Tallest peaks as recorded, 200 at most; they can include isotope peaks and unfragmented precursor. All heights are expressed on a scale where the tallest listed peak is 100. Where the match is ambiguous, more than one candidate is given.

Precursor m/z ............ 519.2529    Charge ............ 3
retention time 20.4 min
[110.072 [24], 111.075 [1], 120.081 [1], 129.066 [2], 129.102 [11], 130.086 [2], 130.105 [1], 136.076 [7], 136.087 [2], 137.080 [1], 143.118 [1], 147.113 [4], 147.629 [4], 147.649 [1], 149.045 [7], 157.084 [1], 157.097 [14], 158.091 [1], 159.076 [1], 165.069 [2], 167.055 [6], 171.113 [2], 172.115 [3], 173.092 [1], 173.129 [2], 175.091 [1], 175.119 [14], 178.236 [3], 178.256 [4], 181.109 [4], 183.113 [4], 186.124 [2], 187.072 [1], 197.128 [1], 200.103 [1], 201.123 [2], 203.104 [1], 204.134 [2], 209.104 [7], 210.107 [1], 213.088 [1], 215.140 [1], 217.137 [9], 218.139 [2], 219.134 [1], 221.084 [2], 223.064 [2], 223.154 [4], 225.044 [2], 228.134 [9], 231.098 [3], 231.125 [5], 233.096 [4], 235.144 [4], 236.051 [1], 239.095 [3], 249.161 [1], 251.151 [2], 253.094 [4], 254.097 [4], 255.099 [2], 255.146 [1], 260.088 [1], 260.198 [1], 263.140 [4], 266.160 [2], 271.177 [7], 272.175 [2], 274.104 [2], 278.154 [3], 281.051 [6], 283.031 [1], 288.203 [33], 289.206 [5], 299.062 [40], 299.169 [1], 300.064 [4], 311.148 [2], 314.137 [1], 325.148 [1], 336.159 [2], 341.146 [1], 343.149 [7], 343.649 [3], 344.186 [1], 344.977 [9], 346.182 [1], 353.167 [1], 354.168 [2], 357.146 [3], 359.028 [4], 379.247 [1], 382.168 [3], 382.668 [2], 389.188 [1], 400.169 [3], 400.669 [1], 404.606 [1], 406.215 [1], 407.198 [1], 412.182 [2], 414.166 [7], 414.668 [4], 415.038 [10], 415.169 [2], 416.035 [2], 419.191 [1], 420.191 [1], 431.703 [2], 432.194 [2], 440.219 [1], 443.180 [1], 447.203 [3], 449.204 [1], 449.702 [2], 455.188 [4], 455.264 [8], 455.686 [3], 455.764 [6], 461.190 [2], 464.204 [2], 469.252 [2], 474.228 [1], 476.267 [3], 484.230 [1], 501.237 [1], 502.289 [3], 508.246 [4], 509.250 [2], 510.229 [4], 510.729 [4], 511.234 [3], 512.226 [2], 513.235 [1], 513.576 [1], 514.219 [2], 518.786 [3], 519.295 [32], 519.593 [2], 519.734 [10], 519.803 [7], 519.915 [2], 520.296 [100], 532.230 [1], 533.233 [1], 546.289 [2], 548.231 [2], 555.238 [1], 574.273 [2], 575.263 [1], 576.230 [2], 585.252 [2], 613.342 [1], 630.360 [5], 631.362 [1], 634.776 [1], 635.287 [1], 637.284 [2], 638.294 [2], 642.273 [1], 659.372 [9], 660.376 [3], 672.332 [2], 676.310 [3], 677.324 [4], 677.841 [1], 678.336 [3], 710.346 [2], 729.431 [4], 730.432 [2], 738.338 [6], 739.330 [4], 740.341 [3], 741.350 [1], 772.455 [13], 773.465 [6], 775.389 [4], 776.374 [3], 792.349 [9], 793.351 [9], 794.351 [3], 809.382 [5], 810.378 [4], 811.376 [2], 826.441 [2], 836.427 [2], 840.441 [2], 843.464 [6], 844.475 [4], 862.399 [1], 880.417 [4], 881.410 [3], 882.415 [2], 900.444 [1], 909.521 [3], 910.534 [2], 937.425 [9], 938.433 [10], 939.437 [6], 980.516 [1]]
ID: HAGM[+15.9949]YHNVQVDIR
Assignment confidence: high, 99%
Modified residues: oxidation on M4
Chemical formula: C66H102N22O20S
Precursor mass error: +0.5 ppm
Bond coverage: 7 of 12
Order not shown by the fragments: H1-A2, G3-Y5, Q9-D11
Marked peaks:
immonium H 110.072
immonium H isotope 111.075
immonium Y 136.076
immonium Y isotope 137.080
y1-NH3 158.091
y1 175.119
a2 181.109
b2 209.104
b2 isotope 210.107
y2-NH3 271.177
y2 288.203
y2 isotope 289.206
b6²⁺ 357.146
b7²⁺ 414.166
b7²⁺ isotope 414.668
b7²⁺ 2nd isotope 415.169
b8-NH3²⁺ 455.188
b8-NH3²⁺ isotope 455.686
b5-CH4SO 512.226
parent-NH3³⁺ 513.576
a5 548.231
b5 576.230
y5-NH3 613.342
y5 630.360
y5 isotope 631.362
b11²⁺ 634.776
y6 729.431
y6 isotope 730.432
y7-NH3 826.441
y7 843.464
b8-CH4SO 862.399
y8 980.516
Likely also present: VGAATETEMK (2+, m/z 518.75): y1 147.113, b2 157.097, b3 228.134, y2 278.154, y3 407.198, y4 508.246, y5 637.284, y6 738.338

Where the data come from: The sample was obtained from Moorella thermoacetica ATCC 39073. Proteomics of the Moorella thermoacetica-CdS photosynthetic biohybrid system, aiming to clarify electron transport, CO2 fixation and energy production. Experimental condition: strain: ATCC 39073. Protease used: trypsin. MS2 spectra: HCD, acquired on Orbitrap Fusion Lumos.